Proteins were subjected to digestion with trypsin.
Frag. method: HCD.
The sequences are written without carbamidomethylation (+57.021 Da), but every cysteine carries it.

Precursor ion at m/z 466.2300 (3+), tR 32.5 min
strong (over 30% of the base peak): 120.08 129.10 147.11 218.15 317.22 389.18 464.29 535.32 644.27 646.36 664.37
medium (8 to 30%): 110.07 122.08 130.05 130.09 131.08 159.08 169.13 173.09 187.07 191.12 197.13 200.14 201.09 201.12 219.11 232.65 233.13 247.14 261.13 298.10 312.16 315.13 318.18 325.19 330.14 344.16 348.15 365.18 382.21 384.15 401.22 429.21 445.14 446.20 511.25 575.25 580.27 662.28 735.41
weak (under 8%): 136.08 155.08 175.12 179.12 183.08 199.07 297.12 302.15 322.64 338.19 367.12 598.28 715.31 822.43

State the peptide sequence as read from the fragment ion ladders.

Precursor neutral mass is 1395.668 Da (m/z 466.2300, charge state 3+).

y-ion series, C-terminus onward, starting at 19.018 (water plus a proton):
y1 147.11: +128.09 = K
y2 218.15: +71.04 = A
y3 317.22: +99.07 = V
y4 464.29: +147.07 = F
y5 535.32: +71.03 = A
y6 664.37: +129.05 = E
y7 735.41: +71.04 = A
y8 822.43: +87.02 = S
Final y -> MH+: 574.25 = an unread stretch

The b ions, taken from the N-terminus, build up from a proton (1.007):
b2 261.13: +260.12 = possibly L/I + M(+15.99), or P + Y (order not shown)
b3 389.18: +128.05 = Q
b4 446.20: +57.02 = G
b5 575.25: +129.05 = E
b6 662.28: +87.03 = S

Result: <260.12>QGESAEAFVAK, incomplete where a mass is shown.

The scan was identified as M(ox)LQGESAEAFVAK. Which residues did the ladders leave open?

260.12: M(ox)L, 260.119 by calculation
The peptide's calculated mass is 1395.670 Da.

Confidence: confident, 99%
Assigned peaks: 147.11 is y1, 218.15 is y2, 317.22 is y3, 464.29 is y4, 232.65 is y4²⁺, 535.32 is y5, 664.37 is y6, 735.41 is y7, 822.43 is y8, 261.13 is b2, 389.18 is b3, 446.20 is b4, 575.25 is b5, 662.28 is b6, 129.10 is y1-H2O, 130.09 is y1-NH3, 200.14 is y2-H2O, 201.12 is y2-NH3, 646.36 is y6-H2O, 197.13 is b2-CH4SO, 325.19 is b3-CH4SO, 382.21 is b4-CH4SO, 511.25 is b5-CH4SO, 644.27 is b6-H2O, 715.31 is b7-H2O, 233.13 is a2, 131.08 is int. SA-CO, 159.08 is int. SA, 173.09 is int. AE-CO, 183.08 is int. AE-H2O, 187.07 is int. GE, 191.12 is int. AF-CO, 201.09 is int. AE, 219.11 is int. AF, 247.14 is int. FV, 297.12 is int. QGE-H2O, 315.13 is int. QGE, 318.18 is int. AFV, 330.14 is int. EAF-H2O, 348.15 is int. EAF, 120.08 is F immonium